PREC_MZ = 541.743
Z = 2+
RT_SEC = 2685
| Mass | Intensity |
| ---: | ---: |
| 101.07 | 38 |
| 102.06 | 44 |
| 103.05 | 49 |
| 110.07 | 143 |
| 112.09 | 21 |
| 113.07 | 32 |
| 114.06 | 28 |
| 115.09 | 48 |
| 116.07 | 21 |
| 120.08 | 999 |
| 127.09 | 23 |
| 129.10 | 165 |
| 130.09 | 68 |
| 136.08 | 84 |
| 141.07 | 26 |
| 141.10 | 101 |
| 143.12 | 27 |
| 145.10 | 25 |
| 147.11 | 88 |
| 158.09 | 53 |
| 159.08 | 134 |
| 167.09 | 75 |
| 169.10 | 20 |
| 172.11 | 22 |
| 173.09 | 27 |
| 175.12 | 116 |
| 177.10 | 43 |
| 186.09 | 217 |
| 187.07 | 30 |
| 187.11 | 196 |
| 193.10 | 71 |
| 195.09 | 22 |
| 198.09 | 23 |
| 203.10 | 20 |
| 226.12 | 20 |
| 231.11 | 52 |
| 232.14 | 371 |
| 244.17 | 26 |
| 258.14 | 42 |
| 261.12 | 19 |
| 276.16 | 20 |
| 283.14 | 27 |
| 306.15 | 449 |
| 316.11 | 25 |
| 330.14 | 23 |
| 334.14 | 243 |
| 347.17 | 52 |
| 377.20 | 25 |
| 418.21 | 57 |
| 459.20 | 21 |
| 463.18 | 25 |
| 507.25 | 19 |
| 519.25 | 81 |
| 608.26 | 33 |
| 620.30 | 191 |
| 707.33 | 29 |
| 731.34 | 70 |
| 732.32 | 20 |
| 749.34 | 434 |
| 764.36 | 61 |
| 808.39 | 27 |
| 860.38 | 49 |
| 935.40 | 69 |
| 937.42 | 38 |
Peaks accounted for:
mz,ion
102.06,imm E
112.09,imm R-17
120.08,imm F
145.10,internal TA-28
158.09,y(1)-17
159.08,internal AD-28
173.09,internal TA
175.12,y(1)
177.10,a(1)
187.07,internal AD
203.10,internal TT
232.14,y(2)
306.15,a(2)
334.14,b(2)
347.17,y(3)
418.21,y(4)
463.18,b(3)
519.25,y(5)
620.30,y(6)
731.34,y(7)-18
749.34,y(7)
860.38,y(8)-18
Plausible peptides:
#1 (cam)-FEETTADGR, probability 0.65
#2 FE(cam)ETTADGR, probability 0.20
These differ only in where the modification sits.
Source protein: Fatty acid-binding protein 5 (FABP5, Q01469) | Protein positions: 73-81 | Species: Homo sapiens

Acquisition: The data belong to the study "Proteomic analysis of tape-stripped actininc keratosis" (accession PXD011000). Sampled organism(s): Homo sapiens. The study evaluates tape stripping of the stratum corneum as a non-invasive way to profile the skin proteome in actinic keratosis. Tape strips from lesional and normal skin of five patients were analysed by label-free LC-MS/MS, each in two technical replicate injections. Tape-stripped stratum corneum; RapiGest extraction with sonication and heating, TCEP reduction, iodoacetamide alkylation, trypsin digestion, Oasis HLB desalting; label-free LC-MS/MS on Q Exactive. Sample conditions: material: skin stratum corneum (tape strip); clinical group: actinic keratosis lesion. The protein sample was treated with trypsin for digestion. MS/MS on Q Exactive, fragmentation by HCD.